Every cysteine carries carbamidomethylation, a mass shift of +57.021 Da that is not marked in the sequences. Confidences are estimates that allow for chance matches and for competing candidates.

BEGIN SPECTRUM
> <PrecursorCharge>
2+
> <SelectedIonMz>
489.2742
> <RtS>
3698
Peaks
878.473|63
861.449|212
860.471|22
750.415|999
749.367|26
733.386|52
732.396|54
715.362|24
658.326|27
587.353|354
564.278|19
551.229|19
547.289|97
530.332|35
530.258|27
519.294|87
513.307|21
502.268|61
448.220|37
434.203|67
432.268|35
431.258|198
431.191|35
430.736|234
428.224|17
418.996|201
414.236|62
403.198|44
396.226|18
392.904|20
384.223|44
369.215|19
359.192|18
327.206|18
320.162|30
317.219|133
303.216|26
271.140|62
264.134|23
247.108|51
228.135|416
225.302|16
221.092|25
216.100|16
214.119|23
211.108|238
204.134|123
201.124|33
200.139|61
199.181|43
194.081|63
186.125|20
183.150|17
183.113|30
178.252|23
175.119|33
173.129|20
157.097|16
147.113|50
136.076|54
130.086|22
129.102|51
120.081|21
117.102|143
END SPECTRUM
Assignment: VQYGVNLGK
Reliability: firm, 99%
Alternatives: none
Modifications: none
Precursor error: -0.3 ppm
Bonds covered: 8 of 8
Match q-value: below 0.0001
Protein: Pyruvate kinase (pyk-2, Q23539)
Identified fragments: {"y1": 147.113, "y2": 204.134, "y3": 317.219, "y4": 431.258, "y5": 530.332, "y6": 587.353, "y7": 750.415, "y8": 878.473, "b2": 228.135, "b4": 448.220, "b5": 547.289, "y1-H2O": 129.102, "y1-NH3": 130.086, "y2-H2O": 186.125, "y4-NH3": 414.236, "y5-NH3": 513.307, "y7-NH3": 733.386, "y8-NH3": 861.449, "b2-NH3": 211.108, "b4-NH3": 431.191, "b5-NH3": 530.258, "a2": 200.139, "a5": 519.294, "int(GV)": 157.097, "int(VN)": 214.119, "int(YG)": 221.092, "int(GVN)": 271.140, "int(YGV)": 320.162, "int(VNL)": 327.206, "int(GVNL)": 384.223, "int(YGVN)": 434.203, "imm(Y)": 136.076}

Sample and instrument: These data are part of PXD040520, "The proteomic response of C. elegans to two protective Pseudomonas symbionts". The sample under study is from Caenorhabditis elegans. The enzyme used for digestion was trypsin. Instrument = Orbitrap Fusion Lumos; fragmentation = HCD.